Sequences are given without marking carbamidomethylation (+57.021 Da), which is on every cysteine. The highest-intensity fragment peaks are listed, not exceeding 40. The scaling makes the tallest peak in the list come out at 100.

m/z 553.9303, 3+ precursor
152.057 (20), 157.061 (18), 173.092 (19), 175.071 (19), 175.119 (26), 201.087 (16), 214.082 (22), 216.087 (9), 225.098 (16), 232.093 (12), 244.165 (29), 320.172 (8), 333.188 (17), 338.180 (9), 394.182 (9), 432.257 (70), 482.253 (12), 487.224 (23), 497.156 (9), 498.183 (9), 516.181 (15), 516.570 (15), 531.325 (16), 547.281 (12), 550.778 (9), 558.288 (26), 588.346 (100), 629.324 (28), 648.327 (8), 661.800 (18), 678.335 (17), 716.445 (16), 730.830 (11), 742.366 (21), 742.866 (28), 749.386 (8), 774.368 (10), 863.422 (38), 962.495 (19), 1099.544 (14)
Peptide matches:
1. LSHEDDSCKGVVSAR	0.99
PTMs: only the fixed ones | Monoisotopic mass: 1658.7682 Da | Explained intensity: 39% | Cleavages seen: 9 of 14 | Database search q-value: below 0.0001 | Species: Ruegeria pomeroyi | Observed mass: 1658.769 Da | Stretches of unproven order: L1-S2, E4-D6, S7-C8, S13-A14
Fragment annotation:
152.057 20 unassigned
157.061 18 unassigned
173.092 19 unassigned
175.071 19 unassigned
175.119 26 y1
201.087 16 unassigned
214.082 22 unassigned
216.087 9 unassigned
225.098 16 unassigned
232.093 12 unassigned
244.165 29 unassigned
320.172 8 b3-H2O
333.188 17 y3
338.180 9 b3
394.182 9 unassigned
432.257 70 y4
482.253 12 y9^2+
487.224 23 y13^3+
497.156 9 unassigned
498.183 9 unassigned
516.181 15 unassigned
516.570 15 unassigned
531.325 16 y5
547.281 12 unassigned
550.778 9 unassigned
558.288 26 unassigned
588.346 100 y6
629.324 28 unassigned
648.327 8 unassigned
661.800 18 y12^2+
678.335 17 unassigned
716.445 16 y7
730.830 11 unassigned
742.366 21 unassigned
742.866 28 unassigned
749.386 8 unassigned
774.368 10 unassigned
863.422 38 unassigned
962.495 19 unassigned
1099.544 14 unassigned

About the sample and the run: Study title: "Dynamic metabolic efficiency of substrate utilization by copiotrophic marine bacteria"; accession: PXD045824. Species listed for the study: Alteromonas macleodii and Ruegeria pomeroyi DSS-3. The sample: strain: DSS-3; material: cells; medium: glucose + acetate. Cleaved with trypsin. MS/MS acquired on Orbitrap Fusion.